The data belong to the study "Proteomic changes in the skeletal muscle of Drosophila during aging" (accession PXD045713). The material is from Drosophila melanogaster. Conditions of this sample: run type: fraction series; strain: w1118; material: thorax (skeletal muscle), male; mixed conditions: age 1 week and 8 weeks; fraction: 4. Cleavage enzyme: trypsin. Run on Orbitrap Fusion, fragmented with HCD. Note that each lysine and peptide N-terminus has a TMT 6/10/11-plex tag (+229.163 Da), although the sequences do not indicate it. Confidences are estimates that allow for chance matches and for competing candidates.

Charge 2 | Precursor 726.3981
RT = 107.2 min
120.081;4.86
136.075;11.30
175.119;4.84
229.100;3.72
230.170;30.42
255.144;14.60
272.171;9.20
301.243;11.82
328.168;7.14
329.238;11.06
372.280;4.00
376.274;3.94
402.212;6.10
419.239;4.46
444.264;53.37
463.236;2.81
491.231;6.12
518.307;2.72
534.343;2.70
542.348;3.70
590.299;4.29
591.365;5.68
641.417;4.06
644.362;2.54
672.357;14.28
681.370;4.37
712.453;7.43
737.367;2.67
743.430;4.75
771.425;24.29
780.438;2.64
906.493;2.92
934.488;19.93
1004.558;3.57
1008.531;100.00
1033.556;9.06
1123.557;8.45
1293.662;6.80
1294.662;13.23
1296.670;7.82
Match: VDPMVYVFPR
Confidence in the match: 0.99
Mods: only the fixed ones; Molecular formula: C66[13C]4H107N14[15N]O16S; Precursor error: -2.0 ppm; Share of listed intensity explained: 85%; Bond coverage: 8 of 9; Taxon: Drosophila melanogaster; Observed mass: 1450.782 Da; Order not fixed by the main ion series: P3-M4
Fragment matches: y1 175.119, y2 272.171, y3 419.239, y4 518.307, y5 681.370, y6 780.438, y8 1008.531, y9 1123.557, b1 329.238, b2 444.264, b4 672.357, b5 771.425, b6 934.488, b7 1033.556, y2-NH3 255.144, y3-NH3 402.212, a1 301.243, a4 644.362, a5 743.430, a6 906.493, PM internal 229.100, PMV internal 328.168, PMVY internal 491.231, PMVYV internal 590.299, PMVYVF internal 737.367, imm F 120.081, imm Y 136.075, tag ion 230.170